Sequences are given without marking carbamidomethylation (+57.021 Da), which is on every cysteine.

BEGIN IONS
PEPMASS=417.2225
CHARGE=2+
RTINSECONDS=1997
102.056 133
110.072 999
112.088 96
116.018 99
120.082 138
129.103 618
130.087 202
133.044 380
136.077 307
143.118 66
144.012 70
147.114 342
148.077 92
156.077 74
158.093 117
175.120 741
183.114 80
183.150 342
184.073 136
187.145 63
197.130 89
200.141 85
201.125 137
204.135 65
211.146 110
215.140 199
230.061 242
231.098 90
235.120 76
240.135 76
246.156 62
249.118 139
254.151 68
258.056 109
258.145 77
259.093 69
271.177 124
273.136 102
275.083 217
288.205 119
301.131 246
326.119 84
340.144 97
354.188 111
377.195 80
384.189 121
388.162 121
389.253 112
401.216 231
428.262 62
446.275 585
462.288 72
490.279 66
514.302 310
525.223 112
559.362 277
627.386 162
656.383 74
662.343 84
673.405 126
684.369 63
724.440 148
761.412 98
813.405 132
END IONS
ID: CNIGTIR
Est. probability: 99%
Runners-up: nothing close
Calculated mass: 832.4225 Da
Mass error: +9.5 ppm
Cleavages seen: 6 of 6
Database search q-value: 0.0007
Protein match: Glutathione S-transferase omega-like 2 (ECM4, A0A1D8PS56)
Species: Candida albicans
Measured neutral mass: 832.430 Da
Peak labels:
175.120 → y(1) +R
288.205 → y(2) +I
389.253 → y(3) +T
446.275 → y(4) +G
559.362 → y(5) +I
673.405 → y(6) +N
275.083 → b(2) +CN
158.093 → y(1)-NH3
271.177 → y(2)-NH3
428.262 → y(4)-H2O
656.383 → y(6)-NH3
258.056 → b(2)-NH3
133.044 → a(1)
112.088 → imm(R-NH3)

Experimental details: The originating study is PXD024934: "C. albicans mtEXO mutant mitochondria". In terms of species, the sample is from Candida albicans. Sample conditions: material: isolated mitochondria; extract: FASP trypsin digest. Proteolysis was carried out with trypsin. Instrument used: LTQ Orbitrap Elite. Fragmentation used: HCD.